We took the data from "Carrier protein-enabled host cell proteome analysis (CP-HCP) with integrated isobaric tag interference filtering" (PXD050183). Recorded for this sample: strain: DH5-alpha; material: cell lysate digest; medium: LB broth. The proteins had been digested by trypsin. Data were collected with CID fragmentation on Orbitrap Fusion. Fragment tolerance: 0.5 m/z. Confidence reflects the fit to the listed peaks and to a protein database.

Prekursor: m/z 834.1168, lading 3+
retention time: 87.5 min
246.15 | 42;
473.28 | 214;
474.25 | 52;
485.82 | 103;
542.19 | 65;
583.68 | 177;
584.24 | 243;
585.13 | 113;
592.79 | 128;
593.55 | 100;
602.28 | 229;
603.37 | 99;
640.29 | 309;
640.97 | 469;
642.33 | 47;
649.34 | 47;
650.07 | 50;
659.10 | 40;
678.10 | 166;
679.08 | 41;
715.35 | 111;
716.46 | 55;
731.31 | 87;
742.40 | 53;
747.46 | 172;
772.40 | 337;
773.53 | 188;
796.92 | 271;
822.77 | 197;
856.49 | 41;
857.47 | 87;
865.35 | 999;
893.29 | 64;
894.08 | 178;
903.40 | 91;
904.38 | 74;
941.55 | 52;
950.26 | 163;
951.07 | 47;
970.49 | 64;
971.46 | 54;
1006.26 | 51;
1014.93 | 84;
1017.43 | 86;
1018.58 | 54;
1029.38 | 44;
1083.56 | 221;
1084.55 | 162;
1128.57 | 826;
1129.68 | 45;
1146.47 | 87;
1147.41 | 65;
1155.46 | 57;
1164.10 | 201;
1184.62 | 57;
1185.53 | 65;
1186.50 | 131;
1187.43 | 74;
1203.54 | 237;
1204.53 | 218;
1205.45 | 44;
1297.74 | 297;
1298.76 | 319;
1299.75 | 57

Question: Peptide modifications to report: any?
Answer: Yes, modified as follows: a TMT 6/10/11-plex tag on the N-terminus.

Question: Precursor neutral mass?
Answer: Multiplying (m/z − 1.00728) by 3 gives a neutral mass of 2499.329 Da.

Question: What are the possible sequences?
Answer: (tmt)-NTPVSELITLGENMGLENLAR
Confidence: 99%
Not ruled out: none

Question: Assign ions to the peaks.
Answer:
246.15	y2
473.28	y4
474.25	y4 13C
485.82	b7++
542.19	b3
584.24	y5-H2O
585.13	y5-H2O 13C
592.79	b9++
602.28	y5
603.37	y5 13C
640.29	b10-H2O++
649.34	b10++
659.10	y12++
678.10	b11++
715.35	y6
716.46	y6 13C
742.40	b12++
772.40	y7
773.53	y7 13C
822.77	y15++
857.47	b6
865.35	b14++
903.40	y8
950.26	b16++
970.49	b7
1014.93	b17++
1017.43	y9
1018.58	y9 13C
1083.56	b8
1084.55	b8 13C
1128.57	b19++
1146.47	y10
1147.41	y10 13C
1164.10	b20++
1184.62	b9
1185.53	y11-H2O
1186.50	y11-NH3
1187.43	y11-NH3 13C
1203.54	y11
1204.53	y11 13C
1297.74	b10

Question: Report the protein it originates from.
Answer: Transcription termination factor Rho (rho, P0AG32), residues 8 to 28.